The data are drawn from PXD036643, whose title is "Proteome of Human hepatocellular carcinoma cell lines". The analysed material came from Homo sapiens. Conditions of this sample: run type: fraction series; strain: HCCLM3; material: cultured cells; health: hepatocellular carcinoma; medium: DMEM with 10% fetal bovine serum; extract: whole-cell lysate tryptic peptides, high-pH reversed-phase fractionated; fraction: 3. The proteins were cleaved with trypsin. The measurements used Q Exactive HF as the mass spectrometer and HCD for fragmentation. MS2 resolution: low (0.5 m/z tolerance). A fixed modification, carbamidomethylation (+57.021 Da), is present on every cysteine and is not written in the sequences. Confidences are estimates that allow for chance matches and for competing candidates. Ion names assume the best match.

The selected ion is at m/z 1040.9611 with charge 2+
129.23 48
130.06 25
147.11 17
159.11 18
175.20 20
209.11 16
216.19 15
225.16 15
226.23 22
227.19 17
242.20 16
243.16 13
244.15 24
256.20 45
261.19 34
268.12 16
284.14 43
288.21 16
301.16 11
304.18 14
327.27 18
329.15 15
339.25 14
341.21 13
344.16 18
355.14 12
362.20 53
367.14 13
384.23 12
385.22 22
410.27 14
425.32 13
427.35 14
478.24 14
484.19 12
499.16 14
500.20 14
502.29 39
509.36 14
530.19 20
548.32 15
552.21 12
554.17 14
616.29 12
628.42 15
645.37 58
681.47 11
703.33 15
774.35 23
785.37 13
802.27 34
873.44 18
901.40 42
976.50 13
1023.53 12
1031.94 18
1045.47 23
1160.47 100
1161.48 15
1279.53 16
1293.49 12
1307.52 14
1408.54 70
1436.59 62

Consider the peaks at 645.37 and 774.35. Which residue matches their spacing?
The gap amounts to 128.98; the matching residue is glutamate (E) at residue mass 129.04.

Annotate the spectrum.
147.11  y1
261.19  y2
362.20  y3
548.32  y4
645.37  y5
774.35  y6
1279.53  y11
502.29  b4
616.29  b5
703.33  b6
802.27  b7
901.40  b8
1045.47  b10
1160.47  b11
1307.52  b12
1436.59  b13
129.23  y1-H2O
344.16  y3-H2O
530.19  y4-H2O
484.19  b4-H2O
785.37  b7-NH3
873.44  a8
244.15  a2 or y2-NH3
1031.94  parent-H2O²⁺
159.11  imm. W
1161.48  b11+i

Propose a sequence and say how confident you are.
DRDDNSVVGSDFEPWTNK [very strong]

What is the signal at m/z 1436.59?
The m/z 1436.59 peak is b13, meaning the first 13 residues (DRDDNSVVGSDFE), charge 1+.

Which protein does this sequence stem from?
VPS35 endosomal protein-sorting factor-like (VPS35L, Q7Z3J2), residues 103 to 120.

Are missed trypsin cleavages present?
Number missed: 1, directly after R2.